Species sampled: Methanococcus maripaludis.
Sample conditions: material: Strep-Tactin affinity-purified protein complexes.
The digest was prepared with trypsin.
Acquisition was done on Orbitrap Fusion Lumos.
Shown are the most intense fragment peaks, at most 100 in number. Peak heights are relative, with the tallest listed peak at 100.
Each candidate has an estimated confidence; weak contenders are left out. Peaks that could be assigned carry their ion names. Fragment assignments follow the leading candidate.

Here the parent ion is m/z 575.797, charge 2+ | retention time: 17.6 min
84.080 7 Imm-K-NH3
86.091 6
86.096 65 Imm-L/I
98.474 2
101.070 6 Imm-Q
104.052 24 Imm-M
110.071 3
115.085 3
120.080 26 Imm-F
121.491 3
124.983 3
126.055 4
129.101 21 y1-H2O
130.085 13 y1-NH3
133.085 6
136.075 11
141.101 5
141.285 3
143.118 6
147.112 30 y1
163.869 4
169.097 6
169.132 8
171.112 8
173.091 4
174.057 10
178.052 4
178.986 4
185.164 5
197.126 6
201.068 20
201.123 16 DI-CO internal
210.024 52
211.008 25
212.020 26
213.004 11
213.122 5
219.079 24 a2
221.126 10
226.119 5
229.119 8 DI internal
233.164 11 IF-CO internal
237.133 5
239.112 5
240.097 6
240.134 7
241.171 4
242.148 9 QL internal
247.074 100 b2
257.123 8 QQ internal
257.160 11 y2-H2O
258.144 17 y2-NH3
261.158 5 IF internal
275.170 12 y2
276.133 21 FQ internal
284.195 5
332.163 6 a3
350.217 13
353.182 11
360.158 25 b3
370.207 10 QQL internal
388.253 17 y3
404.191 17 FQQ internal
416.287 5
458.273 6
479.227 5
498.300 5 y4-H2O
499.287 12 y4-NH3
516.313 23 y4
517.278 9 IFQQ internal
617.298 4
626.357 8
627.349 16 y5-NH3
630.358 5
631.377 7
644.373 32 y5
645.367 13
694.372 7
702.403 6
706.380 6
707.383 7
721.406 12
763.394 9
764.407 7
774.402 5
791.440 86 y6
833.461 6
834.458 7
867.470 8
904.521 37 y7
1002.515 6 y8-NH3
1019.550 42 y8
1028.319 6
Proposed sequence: MDIFQQLQK (secure, 99%)
Molecular formula: C51H83N13O15S | Explained intensity: 63% | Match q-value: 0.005 | Neutral mass: 1149.579 Da